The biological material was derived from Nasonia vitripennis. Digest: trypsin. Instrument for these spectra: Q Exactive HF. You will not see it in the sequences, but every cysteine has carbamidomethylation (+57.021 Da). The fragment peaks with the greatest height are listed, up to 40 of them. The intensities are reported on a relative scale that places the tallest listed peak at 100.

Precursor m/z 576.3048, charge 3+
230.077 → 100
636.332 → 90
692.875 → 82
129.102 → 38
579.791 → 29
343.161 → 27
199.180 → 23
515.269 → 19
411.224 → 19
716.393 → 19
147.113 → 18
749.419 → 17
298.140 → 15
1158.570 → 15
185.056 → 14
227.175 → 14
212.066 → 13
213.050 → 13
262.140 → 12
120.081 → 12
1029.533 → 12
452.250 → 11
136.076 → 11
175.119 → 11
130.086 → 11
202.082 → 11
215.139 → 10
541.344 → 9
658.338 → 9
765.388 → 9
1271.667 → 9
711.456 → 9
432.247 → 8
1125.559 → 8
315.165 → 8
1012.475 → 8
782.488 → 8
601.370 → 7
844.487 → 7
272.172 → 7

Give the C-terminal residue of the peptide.
That is lysine (K).

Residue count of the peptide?
15 amino acid residues.

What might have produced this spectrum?
DNIILESQRPEGLDK
Conf.: 0.99

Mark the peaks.
129.102 (y1-H2O), 130.086 (y1-NH3), 147.113 (y1), 199.180 (int(II-CO)), 202.082 (a2), 212.066 (b2-H2O), 213.050 (b2-NH3), 227.175 (int(II)), 230.077 (b2), 262.140 (y2), 315.165 (a3), 343.161 (b3), 432.247 (y4), 515.269 (y9++), 579.791 (y10++), 636.332 (y11++), 658.338 (y6), 692.875 (y12++), 749.419 (y13++), 1029.533 (y9), 1158.570 (y10), 1271.667 (y11)